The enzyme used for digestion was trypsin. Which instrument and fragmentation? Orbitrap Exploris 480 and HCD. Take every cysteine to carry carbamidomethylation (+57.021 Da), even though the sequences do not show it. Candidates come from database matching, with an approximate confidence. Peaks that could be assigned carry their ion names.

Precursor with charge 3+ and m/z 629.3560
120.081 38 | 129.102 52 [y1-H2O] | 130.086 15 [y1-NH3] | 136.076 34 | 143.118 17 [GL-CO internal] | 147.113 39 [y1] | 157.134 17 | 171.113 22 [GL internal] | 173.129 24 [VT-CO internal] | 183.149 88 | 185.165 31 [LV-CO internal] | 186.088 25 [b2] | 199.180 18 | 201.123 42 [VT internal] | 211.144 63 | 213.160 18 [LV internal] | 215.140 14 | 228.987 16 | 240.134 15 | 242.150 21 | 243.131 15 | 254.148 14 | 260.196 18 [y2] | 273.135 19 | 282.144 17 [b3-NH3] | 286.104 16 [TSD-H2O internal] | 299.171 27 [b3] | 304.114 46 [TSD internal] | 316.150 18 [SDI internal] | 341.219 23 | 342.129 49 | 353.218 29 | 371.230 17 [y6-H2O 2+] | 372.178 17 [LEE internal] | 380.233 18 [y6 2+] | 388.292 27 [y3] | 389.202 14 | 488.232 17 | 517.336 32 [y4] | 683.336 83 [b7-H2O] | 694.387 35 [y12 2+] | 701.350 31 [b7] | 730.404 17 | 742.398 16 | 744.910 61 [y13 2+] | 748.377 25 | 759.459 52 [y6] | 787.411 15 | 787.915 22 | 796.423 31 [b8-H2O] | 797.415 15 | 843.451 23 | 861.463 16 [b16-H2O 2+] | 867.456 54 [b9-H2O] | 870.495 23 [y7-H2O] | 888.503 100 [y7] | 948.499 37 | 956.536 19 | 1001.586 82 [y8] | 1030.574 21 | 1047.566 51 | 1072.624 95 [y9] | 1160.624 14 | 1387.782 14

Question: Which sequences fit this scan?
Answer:
1. QGLVTSDIALEEIEKLK	secure, 99%

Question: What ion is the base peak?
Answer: Ion y7 is the peak at m/z 888.503: the last 7 residues (EEIEKLK), charge 1+.